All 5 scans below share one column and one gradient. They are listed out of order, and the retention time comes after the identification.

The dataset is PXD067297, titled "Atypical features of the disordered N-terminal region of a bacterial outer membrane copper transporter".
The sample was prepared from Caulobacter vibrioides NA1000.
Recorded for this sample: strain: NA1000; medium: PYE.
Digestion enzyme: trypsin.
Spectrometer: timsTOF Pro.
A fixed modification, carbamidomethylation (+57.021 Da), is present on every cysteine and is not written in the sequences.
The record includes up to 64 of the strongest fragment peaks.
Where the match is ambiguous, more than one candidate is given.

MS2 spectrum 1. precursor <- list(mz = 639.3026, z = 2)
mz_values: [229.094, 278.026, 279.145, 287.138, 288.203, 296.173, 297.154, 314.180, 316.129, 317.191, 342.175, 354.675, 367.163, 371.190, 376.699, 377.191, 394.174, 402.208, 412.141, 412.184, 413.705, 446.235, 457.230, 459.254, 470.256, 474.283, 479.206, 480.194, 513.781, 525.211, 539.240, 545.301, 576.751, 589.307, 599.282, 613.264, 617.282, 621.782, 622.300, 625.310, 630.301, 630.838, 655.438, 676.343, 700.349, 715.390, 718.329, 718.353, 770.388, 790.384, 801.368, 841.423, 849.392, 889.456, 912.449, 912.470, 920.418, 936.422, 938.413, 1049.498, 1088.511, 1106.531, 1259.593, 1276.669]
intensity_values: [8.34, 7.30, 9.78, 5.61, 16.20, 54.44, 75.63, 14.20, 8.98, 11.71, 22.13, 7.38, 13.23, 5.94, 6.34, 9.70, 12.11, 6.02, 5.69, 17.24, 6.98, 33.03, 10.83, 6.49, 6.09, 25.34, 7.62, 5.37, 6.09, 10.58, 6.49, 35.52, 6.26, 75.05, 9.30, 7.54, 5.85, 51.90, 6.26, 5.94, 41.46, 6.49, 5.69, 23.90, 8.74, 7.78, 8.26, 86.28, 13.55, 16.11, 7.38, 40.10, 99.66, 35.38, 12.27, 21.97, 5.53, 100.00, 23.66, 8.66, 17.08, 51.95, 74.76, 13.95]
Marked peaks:
  229.094 b3
  288.203 y2
  314.180 a4
  342.175 b4
  412.184 b5-NH3
  474.283 y3
  589.307 y4
  630.301 p-H2O++
  700.349 y5-H2O
  718.353 y5
  849.392 y6
  936.422 y7
  1049.498 y8
  1088.511 y9-H2O
  1106.531 y9
Best hit: GNGLSMEDWLR
Confidence in the match: 0.99
Likely interfering peptide: KWPETQAAIVNMVEAAR [z=3] - y3 317.191, y4 446.235, y5 545.301, y6 676.343, b6 770.388, y7 790.384, b7 841.423, y8 889.456
tR = 44.2 min

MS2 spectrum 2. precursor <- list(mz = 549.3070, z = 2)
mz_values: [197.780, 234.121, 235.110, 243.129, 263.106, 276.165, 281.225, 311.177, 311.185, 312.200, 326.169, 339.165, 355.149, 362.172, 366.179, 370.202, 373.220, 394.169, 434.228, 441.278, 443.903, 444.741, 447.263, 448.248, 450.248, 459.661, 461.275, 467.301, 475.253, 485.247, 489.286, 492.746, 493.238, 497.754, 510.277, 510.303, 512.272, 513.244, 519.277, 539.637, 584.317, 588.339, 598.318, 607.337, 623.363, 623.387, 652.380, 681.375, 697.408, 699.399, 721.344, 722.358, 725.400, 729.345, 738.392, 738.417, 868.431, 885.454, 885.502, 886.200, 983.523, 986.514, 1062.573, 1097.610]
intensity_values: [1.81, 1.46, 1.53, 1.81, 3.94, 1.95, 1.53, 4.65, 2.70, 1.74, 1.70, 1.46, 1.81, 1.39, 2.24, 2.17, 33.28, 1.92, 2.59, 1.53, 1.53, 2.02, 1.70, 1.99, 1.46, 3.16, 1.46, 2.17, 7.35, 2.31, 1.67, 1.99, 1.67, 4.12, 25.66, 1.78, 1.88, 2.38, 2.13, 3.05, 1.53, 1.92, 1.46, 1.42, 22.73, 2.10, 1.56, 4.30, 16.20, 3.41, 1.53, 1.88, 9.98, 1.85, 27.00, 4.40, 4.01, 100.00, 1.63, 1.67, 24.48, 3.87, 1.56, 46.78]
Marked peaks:
  276.165 y2
  362.172 int VFD
  366.179 int DLH
  373.220 y3
  434.228 y7-H2O++
  447.263 a4
  475.253 b4
  510.277 y4
  513.244 int FDLH
  588.339 b5
  623.363 y5
  697.408 a6
  725.400 b6
  738.392 y6
  868.431 y7-NH3
  885.454 y7
  1097.610 p
Best hit: LVFDLHPTR
Confidence in the match: 0.99
tR = 32.9 min

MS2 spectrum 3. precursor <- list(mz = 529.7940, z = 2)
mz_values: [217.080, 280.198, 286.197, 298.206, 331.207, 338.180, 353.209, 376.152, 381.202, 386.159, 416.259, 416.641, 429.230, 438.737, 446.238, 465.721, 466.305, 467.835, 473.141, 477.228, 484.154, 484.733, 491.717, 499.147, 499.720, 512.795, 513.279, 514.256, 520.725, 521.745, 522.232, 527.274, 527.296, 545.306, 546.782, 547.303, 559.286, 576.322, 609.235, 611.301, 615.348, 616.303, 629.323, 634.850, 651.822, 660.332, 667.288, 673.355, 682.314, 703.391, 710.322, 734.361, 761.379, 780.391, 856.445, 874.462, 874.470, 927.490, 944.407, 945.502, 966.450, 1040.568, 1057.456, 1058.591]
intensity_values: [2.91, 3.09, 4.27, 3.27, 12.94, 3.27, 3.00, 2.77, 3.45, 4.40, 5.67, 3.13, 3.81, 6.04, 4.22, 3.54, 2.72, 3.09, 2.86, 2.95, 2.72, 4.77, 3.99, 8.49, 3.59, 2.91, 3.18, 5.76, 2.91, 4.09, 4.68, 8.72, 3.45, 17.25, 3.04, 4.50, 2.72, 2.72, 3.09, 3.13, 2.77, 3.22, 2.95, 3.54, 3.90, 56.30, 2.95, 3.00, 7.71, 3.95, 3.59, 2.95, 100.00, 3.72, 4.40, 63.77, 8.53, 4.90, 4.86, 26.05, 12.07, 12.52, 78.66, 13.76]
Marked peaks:
  217.080 int TD
  416.259 y4
  527.296 y5-H2O
  545.306 y5
  660.332 y6
  761.379 y7
  856.445 y8-H2O
  874.462 y8
  927.490 y9-H2O
  945.502 y9
  1058.591 p
Best hit: LALTDEGLAR
Confidence in the match: 0.99
tR = 30.9 min

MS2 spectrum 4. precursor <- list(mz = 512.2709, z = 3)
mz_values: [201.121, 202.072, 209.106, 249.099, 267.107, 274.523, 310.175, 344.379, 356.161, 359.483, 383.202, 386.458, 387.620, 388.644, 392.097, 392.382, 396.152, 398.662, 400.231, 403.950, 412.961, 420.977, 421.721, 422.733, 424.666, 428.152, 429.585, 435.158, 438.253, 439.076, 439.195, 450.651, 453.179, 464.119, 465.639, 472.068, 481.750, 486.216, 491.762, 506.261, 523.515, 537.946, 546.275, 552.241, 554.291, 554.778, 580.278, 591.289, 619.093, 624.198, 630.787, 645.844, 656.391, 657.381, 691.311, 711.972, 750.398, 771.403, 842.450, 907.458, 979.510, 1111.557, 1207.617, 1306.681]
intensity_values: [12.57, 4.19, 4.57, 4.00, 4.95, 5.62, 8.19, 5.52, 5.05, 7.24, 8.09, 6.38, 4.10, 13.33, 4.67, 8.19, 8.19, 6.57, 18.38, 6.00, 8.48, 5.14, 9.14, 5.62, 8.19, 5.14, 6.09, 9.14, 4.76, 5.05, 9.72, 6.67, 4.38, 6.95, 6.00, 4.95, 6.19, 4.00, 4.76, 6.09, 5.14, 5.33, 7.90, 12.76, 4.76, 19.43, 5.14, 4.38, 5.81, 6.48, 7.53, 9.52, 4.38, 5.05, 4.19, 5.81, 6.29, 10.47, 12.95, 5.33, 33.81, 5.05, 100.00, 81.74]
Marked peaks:
  201.121 a2
  209.106 int HA
  249.099 int EH-H2O
  267.107 int EH
  310.175 b3-H2O
  383.202 y3-NH3
  400.231 y3
  421.721 y7++
  481.750 y8-NH3++
  506.261 p-H2O+++
  546.275 y9-NH3++
  554.778 y9++
  656.391 y5
  771.403 y6
  842.450 y7
  979.510 y8
  1207.617 y10
  1306.681 y11
Best hit: DLVVEHADQKPQR
Confidence in the match: 0.99
tR = 15.1 min

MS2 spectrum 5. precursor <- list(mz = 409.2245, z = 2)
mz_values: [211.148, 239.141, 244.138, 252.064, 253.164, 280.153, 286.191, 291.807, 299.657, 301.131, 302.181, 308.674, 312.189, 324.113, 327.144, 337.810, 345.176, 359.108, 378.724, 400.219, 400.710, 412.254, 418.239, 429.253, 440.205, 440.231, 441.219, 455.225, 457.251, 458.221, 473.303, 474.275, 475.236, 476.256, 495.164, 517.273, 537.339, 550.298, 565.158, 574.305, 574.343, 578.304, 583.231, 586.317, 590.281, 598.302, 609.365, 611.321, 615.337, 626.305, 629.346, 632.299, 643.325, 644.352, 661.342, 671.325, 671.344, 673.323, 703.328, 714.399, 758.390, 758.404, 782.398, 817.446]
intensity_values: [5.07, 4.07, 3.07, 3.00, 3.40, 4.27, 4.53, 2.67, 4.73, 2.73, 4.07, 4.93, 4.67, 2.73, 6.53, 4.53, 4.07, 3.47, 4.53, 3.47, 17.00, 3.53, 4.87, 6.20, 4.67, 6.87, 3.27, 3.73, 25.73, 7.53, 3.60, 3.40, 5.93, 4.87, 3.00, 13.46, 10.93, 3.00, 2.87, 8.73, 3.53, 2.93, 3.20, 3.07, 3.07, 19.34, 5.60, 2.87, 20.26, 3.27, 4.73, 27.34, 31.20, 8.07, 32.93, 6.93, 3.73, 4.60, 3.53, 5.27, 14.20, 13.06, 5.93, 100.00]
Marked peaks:
  244.138 b2
  400.219 p-H2O++
  400.710 p-NH3++
  429.253 a5
  440.231 b5-NH3
  457.251 b5
  458.221 y4-NH3
  475.236 y4
  574.305 y5
  626.305 b6-NH3
  643.325 b6
  661.342 y6
Best hit: RSVGGWR
Confidence in the match: 0.95
tR = 12.2 min